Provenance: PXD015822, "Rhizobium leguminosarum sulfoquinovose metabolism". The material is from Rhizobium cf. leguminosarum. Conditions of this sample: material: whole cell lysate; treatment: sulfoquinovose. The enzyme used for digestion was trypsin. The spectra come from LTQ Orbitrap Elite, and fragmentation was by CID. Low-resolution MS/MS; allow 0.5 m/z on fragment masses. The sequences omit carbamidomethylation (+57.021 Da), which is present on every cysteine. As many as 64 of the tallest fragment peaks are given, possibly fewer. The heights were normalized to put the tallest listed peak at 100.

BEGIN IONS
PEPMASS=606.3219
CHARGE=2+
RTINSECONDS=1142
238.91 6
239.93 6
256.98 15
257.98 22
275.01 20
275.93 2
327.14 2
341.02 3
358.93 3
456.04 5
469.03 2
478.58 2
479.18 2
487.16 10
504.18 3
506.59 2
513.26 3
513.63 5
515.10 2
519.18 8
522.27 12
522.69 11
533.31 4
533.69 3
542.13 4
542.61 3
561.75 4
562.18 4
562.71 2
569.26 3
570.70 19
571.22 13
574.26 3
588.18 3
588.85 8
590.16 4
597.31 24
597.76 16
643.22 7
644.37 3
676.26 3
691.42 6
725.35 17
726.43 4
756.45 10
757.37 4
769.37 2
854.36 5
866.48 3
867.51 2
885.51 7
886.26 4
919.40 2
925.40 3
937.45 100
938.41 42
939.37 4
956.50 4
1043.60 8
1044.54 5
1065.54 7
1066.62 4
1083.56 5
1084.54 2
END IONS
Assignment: APSAELRPDQK (0.99)
Modified residues: none
Elemental formula: C51H86N16O18
Monoisotopic mass: 1210.6306 Da
Matched intensity: 67%
Bond coverage: 9 of 10
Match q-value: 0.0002
Observed mass: 1210.629 Da
Ions assigned: y2-H2O at 256.98; y2-NH3 at 257.98; y2 at 275.01; b4 at 327.14; b5 at 456.04; y4 at 487.16; y9²⁺ at 522.27; b6 at 569.26; y10²⁺ at 570.70; precursor-H2O²⁺ at 597.31; y5 at 643.22; y5 M+1 at 644.37; b7 at 725.35; b7 M+1 at 726.43; y6 at 756.45; y6 M+1 at 757.37; y7 at 885.51; b9-H2O at 919.40; b9 at 937.45; b9 M+1 at 938.41; y8 at 956.50; y9 at 1043.60; y9 M+1 at 1044.54; b10 at 1065.54; b10 M+1 at 1066.62